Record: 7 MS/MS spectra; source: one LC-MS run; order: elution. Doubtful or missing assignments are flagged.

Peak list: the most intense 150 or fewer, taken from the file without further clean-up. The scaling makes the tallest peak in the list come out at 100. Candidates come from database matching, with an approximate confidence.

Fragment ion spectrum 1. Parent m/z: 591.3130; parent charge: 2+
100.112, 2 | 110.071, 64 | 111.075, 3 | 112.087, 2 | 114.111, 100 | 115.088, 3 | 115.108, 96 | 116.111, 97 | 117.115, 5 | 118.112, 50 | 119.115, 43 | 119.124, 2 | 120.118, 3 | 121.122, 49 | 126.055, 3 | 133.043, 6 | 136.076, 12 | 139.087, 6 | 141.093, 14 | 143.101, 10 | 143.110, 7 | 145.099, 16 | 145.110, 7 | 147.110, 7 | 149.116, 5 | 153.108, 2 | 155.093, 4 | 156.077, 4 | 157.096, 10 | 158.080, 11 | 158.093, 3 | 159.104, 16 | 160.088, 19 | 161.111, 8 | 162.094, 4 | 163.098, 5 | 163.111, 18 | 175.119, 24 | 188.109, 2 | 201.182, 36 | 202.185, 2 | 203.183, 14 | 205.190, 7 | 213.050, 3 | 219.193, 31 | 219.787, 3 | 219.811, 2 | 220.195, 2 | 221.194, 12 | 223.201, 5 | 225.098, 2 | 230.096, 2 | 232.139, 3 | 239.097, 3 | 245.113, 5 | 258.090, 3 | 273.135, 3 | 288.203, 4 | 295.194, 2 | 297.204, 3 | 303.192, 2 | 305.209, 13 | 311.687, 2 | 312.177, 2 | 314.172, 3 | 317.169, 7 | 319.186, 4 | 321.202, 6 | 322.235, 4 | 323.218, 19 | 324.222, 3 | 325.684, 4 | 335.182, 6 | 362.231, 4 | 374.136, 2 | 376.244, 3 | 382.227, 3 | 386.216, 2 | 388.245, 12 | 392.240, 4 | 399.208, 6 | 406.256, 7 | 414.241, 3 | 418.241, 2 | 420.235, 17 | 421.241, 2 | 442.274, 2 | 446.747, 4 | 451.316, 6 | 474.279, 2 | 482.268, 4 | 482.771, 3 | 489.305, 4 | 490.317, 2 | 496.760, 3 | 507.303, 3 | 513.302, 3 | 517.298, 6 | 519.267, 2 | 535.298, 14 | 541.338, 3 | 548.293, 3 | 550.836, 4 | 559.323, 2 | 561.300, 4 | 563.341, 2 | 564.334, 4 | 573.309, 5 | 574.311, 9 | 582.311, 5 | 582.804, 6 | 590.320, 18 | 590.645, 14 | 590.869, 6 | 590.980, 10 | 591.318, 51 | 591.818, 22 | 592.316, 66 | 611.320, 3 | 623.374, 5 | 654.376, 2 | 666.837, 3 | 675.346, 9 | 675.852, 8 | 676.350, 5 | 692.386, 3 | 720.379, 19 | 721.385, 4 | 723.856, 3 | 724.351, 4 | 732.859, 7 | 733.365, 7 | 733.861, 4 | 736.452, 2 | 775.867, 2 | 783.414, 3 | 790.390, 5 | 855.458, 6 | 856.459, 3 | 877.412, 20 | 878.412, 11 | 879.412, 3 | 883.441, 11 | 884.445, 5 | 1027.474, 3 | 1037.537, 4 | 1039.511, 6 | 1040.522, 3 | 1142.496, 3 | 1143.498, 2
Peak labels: none made
Possible sequences: not identified
Neutral mass: 1180.611 Da

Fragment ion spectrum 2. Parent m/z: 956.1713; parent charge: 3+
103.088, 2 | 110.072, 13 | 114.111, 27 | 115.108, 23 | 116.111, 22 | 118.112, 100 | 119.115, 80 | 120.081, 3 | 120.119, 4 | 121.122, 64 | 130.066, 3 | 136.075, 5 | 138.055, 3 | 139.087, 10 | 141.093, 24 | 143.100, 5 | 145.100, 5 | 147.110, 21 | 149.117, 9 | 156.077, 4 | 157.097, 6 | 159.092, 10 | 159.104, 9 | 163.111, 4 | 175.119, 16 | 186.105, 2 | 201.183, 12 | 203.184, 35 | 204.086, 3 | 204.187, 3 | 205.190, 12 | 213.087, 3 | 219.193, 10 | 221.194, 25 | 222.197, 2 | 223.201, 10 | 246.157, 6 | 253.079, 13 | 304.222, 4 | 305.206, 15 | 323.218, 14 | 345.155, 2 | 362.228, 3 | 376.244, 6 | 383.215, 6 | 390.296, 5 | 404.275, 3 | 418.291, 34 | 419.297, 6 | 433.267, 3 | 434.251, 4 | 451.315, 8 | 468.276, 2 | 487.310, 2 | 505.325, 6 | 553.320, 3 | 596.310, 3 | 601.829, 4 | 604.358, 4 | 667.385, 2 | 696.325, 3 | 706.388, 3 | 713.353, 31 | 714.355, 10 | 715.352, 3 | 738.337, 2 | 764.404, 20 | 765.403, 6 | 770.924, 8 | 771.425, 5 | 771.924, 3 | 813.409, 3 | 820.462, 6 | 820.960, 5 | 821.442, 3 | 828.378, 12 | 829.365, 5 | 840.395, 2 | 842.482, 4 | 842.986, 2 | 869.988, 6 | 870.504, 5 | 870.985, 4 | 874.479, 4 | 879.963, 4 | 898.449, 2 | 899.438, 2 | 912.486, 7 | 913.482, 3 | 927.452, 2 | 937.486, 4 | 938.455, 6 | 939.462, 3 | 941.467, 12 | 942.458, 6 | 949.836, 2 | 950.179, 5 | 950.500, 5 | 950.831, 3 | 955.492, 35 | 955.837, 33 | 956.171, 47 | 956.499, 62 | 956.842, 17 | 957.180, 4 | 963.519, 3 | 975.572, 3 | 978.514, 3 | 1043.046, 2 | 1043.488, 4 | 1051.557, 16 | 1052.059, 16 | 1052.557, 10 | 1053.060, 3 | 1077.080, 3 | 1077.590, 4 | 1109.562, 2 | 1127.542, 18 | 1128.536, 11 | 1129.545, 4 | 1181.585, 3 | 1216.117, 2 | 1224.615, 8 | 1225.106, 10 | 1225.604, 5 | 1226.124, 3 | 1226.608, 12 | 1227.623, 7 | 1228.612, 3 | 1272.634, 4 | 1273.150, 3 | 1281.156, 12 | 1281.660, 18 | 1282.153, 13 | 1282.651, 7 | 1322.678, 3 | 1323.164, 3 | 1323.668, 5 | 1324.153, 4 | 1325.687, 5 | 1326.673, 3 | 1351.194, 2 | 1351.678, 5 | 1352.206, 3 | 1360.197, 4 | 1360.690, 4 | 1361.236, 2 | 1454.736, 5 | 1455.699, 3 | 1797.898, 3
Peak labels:
- Imm-H, 110.072
- reporter, 114.111
- reporter, 115.108
- reporter, 116.111
- reporter, 118.112
- reporter, 119.115
- reporter, 120.119
- reporter, 121.122
- Imm-W, 159.092
- y1, 175.119
- y2, 246.157
- y3, 383.215
- a1, 390.296
- b1, 418.291
- b1+i, 419.297
- b2-H2O, 487.310
- b2, 505.325
- y5, 553.320
- y6-NH3, 696.325
- y6, 713.353
- y6+i, 714.355
- y6+2i, 715.352
- b5, 764.404
- b5+i, 765.403
- b10^2, 770.924
- b10^2+i, 771.425
- b10^2+2i, 771.924
- b11^2, 820.462
- b11^2+i, 820.960
- b6, 821.442
- y7, 828.378
- b12^2, 869.988
- y8, 941.467
- p-H2O^3, 949.836
- p-NH3^3, 950.179
- p^3, 955.837
- p^3+i, 956.171
- p^3+2i, 956.499
- p^3+3i, 956.842
- y16-NH3^2, 1043.046
- y16^2, 1051.557
- y16^2+i, 1052.059
- y16^2+2i, 1052.557
- y16^2+3i, 1053.060
- b15^2, 1077.080
- b15^2+i, 1077.590
- y9, 1127.542
- y9+i, 1128.536
- y9+2i, 1129.545
- y20-NH3^2, 1216.117
- y20^2, 1224.615
- y20^2+i, 1225.106
- y20^2+2i, 1225.604
- y10, 1226.608
- y10+i, 1227.623
- y11, 1325.687
- y12, 1454.736
Possible sequences:
1. [iTRAQ8plex]-ISSGN[Deamidated]GGTK[iTRAQ8plex]EVVWIDC[Carbamidomethyl]GIHAR as its M+1 isotope (prob. 90%)
Mods: an iTRAQ 8-plex tag on the N-terminus, deamidation on N5, an iTRAQ 8-plex tag on K9 and carbamidomethylation on C16
Bonds covered: 15 of 20
Neutral mass: 2865.492 Da (M+1 peak)
Residues whose order the peaks leave open: S3-N5, G7-K9, G17-I18

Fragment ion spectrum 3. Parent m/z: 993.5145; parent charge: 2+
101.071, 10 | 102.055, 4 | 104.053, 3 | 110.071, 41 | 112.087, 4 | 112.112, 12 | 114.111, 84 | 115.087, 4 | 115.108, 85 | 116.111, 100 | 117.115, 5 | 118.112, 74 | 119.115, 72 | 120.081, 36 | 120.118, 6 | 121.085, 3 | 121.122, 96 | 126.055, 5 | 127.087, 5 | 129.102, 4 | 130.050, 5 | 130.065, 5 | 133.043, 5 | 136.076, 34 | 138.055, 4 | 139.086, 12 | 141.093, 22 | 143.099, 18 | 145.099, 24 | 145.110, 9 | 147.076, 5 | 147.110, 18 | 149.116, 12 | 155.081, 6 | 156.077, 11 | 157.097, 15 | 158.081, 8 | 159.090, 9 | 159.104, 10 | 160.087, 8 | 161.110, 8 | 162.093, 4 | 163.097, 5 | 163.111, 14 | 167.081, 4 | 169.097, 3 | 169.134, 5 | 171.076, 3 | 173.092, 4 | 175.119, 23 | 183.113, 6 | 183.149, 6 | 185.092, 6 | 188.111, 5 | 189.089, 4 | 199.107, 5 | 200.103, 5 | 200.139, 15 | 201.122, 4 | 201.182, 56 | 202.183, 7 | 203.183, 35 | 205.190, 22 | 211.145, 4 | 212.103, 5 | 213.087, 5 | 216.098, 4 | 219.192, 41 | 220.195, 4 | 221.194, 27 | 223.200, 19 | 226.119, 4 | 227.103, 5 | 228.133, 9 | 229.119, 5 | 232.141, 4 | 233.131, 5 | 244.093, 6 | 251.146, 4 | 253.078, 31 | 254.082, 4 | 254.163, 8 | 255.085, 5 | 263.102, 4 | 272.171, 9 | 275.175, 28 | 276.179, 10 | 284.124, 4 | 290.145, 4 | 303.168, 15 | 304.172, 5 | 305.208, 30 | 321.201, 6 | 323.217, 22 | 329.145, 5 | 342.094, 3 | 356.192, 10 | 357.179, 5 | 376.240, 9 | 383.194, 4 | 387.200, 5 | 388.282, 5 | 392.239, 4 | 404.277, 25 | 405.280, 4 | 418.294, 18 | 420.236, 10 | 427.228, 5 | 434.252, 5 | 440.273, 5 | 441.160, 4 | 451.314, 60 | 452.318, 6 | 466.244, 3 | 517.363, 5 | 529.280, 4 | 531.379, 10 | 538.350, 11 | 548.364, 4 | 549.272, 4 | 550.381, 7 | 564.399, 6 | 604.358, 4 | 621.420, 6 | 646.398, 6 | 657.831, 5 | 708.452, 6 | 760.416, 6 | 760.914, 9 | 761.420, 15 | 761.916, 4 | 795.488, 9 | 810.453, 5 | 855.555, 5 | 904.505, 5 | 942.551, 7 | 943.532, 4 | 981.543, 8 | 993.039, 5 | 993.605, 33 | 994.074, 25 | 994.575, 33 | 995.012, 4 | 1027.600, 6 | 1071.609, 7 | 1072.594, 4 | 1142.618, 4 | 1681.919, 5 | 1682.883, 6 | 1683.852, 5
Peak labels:
- Imm-Q, 101.071
- Imm-E, 102.055
- Imm-M, 104.053
- reporter, 114.111
- reporter, 115.108
- reporter, 116.111
- reporter, 117.115
- reporter, 118.112
- reporter, 119.115
- reporter, 120.118
- reporter, 121.122
- a2, 200.139
- b2, 228.133
- b3, 356.192
- b4, 427.228
- y1, 451.314
- y1+i, 452.318
- y2, 564.399
- y3, 621.420
- y4, 708.452
- y5, 795.488
- y6, 942.551
Possible sequences:
1. NIQAEEMVEFSSGLK[iTRAQ8plex] (prob. 90%)
Mods: an iTRAQ 8-plex tag on K15
Bonds covered: 9 of 14
Neutral mass: 1985.014 Da
Residues whose order the peaks leave open: N1-I2, E5-E9

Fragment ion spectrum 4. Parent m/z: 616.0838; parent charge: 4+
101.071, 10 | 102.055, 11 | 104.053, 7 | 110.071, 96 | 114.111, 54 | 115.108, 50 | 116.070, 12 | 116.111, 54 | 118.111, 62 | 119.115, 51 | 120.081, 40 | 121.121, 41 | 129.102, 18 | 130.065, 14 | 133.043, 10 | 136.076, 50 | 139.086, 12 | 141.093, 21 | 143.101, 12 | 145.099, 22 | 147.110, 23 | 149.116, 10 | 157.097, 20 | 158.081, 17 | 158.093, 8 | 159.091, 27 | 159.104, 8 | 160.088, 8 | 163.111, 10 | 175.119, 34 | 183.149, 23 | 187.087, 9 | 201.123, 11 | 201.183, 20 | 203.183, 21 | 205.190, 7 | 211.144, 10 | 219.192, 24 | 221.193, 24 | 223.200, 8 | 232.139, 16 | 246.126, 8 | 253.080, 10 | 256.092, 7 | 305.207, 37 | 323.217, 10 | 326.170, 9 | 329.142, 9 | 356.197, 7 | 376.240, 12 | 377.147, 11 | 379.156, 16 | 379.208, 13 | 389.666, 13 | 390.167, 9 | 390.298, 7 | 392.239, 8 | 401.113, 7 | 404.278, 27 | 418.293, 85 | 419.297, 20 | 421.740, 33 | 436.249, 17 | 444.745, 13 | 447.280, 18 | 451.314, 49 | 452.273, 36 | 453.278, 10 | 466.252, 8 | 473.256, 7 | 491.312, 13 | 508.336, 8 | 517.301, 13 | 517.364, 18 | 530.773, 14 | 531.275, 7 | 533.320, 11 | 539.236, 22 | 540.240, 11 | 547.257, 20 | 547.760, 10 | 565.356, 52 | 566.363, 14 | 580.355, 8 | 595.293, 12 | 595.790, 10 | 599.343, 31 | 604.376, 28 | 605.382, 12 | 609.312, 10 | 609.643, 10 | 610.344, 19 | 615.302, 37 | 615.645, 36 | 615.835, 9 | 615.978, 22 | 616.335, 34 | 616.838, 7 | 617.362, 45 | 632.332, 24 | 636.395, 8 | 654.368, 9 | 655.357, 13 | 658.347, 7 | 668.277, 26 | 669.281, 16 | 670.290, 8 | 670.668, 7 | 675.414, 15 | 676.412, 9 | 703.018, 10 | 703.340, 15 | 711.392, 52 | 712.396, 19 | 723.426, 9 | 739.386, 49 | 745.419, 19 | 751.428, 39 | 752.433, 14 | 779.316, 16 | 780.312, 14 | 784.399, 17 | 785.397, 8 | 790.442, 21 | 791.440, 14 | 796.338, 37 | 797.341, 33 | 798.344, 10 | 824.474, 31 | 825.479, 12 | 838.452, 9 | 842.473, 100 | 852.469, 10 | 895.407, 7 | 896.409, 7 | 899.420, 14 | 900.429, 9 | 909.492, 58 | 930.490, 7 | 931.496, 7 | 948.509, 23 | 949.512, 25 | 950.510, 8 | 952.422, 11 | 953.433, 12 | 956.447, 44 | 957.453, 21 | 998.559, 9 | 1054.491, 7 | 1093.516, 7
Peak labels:
- reporter, 114.111
- reporter, 115.108
- reporter, 116.111
- reporter, 118.111
- reporter, 119.115
- reporter, 121.121
- Imm-C(cam), 133.043
- Imm-Y, 136.076
- whole tag, 305.207
- b1, 392.239
- y1, 451.314
- b2, 491.312
- y2, 508.336
- y3, 565.356
- y3+i, 566.363
- b3, 654.368
- y10^2, 655.357
- b4, 711.392
- b4+i, 712.396
- y5, 723.426
- b5, 824.474
- b5+i, 825.479
- y6, 838.452
Possible sequences:
1. [iTRAQ8plex]-SVYGIVGDGVVC[Carbamidomethyl]IDGTGGK[iTRAQ8plex] (prob. 90%)
Mods: an iTRAQ 8-plex tag on the N-terminus, carbamidomethylation on C12 and an iTRAQ 8-plex tag on K19
Bonds covered: 11 of 18
Neutral mass: 2460.306 Da
Residues whose order the peaks leave open: V6-G9, V10-I13, G15-T16

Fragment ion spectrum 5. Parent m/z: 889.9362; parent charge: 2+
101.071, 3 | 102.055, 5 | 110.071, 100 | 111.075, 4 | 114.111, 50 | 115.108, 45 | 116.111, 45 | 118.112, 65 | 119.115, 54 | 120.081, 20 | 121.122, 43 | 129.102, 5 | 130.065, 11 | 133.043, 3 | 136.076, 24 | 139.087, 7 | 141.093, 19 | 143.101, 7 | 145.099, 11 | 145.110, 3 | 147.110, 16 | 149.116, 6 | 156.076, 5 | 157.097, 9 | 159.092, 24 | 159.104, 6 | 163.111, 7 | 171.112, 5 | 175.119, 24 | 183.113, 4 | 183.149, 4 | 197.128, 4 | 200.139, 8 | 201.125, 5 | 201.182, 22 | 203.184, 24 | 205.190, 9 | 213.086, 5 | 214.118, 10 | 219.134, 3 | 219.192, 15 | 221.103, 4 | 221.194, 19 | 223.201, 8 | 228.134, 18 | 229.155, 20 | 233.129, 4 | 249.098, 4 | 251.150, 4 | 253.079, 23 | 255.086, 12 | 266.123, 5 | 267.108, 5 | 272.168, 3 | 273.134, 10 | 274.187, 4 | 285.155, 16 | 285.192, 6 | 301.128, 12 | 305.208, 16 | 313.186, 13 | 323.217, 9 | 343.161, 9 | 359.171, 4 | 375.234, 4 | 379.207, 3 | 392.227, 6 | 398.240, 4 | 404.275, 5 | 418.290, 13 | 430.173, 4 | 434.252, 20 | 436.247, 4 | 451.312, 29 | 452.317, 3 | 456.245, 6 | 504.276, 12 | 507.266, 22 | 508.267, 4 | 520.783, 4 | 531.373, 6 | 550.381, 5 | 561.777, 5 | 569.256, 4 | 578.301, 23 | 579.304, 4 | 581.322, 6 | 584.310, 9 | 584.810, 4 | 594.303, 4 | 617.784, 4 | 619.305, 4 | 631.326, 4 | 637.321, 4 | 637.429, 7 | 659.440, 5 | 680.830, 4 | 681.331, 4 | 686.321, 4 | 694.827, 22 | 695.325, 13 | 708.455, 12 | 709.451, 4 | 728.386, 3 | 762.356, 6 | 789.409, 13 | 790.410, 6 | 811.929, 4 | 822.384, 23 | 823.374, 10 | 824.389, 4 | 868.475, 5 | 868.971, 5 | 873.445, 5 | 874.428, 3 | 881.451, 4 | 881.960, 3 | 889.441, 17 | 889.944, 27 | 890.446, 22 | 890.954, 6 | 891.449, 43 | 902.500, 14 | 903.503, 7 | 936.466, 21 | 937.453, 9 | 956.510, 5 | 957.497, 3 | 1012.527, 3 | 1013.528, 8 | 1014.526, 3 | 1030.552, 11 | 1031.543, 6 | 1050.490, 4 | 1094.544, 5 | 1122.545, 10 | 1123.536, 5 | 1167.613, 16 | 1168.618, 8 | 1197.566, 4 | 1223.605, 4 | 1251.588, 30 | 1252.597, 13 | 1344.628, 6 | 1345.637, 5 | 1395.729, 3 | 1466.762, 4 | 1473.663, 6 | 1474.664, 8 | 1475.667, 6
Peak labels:
- Imm-E, 102.055
- reporter, 114.111
- reporter, 115.108
- reporter, 116.111
- reporter, 118.112
- reporter, 119.115
- reporter, 121.122
- Imm-C(cam), 133.043
- y1, 175.119
- b1, 434.252
- b2, 581.322
- b3, 728.386
- y7, 822.384
- p^2, 889.441
- p^2+i, 889.944
- p^2+2i, 890.446
- p^2+3i, 890.954
- b5, 956.510
- b6, 1013.528
- b6+i, 1014.526
- y9, 1050.490
- y10, 1197.566
- y11, 1344.628
- y11+i, 1345.637
Possible sequences:
1. [iTRAQ8plex]-EFFLDGLTSC[Carbamidomethyl]ER as its M+1 isotope (prob. 70%)
2. anything else (prob. 30%)
Neutral mass: 1777.858 Da (M+1 peak)

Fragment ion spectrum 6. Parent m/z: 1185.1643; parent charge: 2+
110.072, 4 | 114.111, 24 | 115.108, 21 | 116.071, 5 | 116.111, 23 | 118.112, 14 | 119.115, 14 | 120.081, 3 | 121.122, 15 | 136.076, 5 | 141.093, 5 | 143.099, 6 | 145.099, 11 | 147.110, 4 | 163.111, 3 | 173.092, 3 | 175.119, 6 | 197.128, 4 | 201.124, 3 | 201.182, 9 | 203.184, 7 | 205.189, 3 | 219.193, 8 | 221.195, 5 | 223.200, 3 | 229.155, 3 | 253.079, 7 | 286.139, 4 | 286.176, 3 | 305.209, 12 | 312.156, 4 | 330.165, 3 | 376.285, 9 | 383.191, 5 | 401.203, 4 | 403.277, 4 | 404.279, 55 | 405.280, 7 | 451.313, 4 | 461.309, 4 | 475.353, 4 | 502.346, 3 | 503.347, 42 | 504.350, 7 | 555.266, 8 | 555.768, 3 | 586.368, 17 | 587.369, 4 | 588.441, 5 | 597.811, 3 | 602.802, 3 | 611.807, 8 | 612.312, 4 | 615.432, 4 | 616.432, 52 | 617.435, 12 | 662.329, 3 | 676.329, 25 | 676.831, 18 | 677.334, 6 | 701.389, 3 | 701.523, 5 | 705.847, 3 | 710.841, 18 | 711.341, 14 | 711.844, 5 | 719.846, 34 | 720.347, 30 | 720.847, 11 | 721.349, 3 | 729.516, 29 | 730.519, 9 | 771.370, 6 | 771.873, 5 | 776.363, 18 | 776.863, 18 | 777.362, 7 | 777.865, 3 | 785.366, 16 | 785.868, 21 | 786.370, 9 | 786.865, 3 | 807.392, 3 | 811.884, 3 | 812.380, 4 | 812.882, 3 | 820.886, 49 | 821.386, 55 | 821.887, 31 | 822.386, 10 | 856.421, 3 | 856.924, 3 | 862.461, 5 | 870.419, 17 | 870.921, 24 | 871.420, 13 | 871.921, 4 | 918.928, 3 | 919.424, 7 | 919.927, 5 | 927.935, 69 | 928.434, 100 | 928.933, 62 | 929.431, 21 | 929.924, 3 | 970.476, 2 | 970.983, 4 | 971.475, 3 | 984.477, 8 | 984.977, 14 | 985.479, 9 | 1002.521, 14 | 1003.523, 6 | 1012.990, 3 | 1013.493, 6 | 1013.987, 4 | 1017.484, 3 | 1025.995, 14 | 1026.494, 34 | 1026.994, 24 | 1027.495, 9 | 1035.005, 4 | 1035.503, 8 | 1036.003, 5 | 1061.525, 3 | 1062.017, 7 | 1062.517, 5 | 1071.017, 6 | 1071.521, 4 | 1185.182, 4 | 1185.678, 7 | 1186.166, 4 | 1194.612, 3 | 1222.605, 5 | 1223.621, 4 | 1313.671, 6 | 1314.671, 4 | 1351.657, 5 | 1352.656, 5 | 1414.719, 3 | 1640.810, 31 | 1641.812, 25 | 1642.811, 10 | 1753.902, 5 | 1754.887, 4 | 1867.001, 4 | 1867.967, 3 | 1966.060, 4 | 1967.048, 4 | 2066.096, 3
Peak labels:
- reporter, 114.111
- reporter, 115.108
- reporter, 116.111
- reporter, 118.112
- reporter, 119.115
- reporter, 121.122
- y1, 175.119
- int(PVD), 312.156
- a1, 376.285
- b1, 404.279
- b1+i, 405.280
- a2, 475.353
- b2, 503.347
- b2+i, 504.350
- y5, 586.368
- y5+i, 587.369
- a3, 588.441
- b3, 616.432
- b3+i, 617.435
- y6, 701.389
- a4, 701.523
- b4, 729.516
- b4+i, 730.519
- y9, 1002.521
- y9+i, 1003.523
- y12, 1313.671
- y12+i, 1314.671
- y13, 1414.719
- y15, 1640.810
- y15+i, 1641.812
- y15+2i, 1642.811
- y16, 1753.902
- y17, 1867.001
- y18, 1966.060
- y18+i, 1967.048
Possible sequences:
1. [iTRAQ8plex]-VVLLPETPVDTAEDNALLR (prob. 99%)
Mods: an iTRAQ 8-plex tag on the N-terminus
Bonds covered: 10 of 18
Neutral mass: 2368.314 Da
Residues whose order the peaks leave open: P5-E6, P8-D10, T11-E13, N15-L18

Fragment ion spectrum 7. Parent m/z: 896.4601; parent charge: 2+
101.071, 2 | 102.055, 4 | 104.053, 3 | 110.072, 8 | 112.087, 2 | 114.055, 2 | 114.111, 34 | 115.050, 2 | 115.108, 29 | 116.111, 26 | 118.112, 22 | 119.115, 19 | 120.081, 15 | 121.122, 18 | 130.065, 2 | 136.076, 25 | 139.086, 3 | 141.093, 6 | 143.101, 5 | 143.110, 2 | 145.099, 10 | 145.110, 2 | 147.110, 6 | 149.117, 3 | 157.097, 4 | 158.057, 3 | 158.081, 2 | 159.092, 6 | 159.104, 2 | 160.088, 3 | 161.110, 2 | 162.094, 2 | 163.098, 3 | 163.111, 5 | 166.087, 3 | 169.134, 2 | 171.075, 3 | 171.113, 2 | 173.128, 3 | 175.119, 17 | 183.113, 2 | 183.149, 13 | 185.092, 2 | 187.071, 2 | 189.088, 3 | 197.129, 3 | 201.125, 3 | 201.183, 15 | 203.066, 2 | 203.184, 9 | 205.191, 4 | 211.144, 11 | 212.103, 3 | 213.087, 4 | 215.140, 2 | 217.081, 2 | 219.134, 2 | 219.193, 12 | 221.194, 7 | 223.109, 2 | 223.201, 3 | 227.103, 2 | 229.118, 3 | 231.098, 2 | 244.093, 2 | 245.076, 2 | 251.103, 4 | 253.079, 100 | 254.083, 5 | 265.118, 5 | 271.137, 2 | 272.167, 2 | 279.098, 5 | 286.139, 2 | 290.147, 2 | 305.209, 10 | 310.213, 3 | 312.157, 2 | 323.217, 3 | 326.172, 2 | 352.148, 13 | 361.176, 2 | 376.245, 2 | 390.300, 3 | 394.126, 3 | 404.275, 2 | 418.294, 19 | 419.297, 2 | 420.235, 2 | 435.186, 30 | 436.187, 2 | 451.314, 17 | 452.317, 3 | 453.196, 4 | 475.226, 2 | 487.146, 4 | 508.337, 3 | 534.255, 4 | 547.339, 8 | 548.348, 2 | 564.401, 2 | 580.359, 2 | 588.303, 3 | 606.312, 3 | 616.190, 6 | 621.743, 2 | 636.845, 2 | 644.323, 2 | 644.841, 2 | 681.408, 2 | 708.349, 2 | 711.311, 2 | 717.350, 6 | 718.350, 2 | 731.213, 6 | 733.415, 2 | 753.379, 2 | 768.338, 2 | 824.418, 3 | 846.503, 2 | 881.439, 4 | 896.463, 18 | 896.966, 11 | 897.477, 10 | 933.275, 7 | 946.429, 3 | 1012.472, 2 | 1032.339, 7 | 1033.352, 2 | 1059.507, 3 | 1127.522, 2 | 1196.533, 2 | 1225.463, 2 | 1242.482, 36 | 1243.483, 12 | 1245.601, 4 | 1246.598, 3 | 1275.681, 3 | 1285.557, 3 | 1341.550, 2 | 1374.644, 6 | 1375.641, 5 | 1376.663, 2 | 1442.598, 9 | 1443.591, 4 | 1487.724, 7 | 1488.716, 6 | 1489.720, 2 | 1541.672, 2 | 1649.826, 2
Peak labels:
- Imm-E, 102.055
- Imm-R-NH3, 112.087
- reporter, 114.111
- reporter, 115.108
- reporter, 116.111
- reporter, 118.112
- reporter, 119.115
- reporter, 121.122
- Imm-W, 159.092
- y1, 175.119
- y2, 290.147
- a1, 390.300
- b1, 418.294
- b1+i, 419.297
- y4, 475.226
- b2, 547.339
- y5, 588.303
- y6, 717.350
- y6+i, 718.350
- b3, 733.415
- b4, 846.503
- p^2, 896.463
- p^2+i, 896.966
- y8, 946.429
- y9, 1059.507
- y10, 1245.601
- y10+i, 1246.598
- y11, 1374.644
- y11+i, 1375.641
Possible sequences:
1. [iTRAQ8plex]-IEWINDELANDR (prob. 85%)
2. anything else (prob. 15%)
Mods: an iTRAQ 8-plex tag on the N-terminus
Bonds covered: 9 of 11
Neutral mass: 1790.906 Da
Residues whose order the peaks leave open: N5-D6, A9-N10

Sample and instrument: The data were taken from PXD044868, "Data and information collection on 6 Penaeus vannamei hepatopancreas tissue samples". Material from Penaeus vannamei was analysed. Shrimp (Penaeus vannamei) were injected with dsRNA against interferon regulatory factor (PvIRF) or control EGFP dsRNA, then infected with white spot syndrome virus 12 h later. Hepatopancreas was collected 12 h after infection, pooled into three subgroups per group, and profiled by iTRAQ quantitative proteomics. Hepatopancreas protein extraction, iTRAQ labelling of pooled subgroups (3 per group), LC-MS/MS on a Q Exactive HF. The sample: material: hepatopancreas; treatment: white spot syndrome virus infection; time: 12 h post infection. The protease used was trypsin. Source instrument: Q Exactive HF.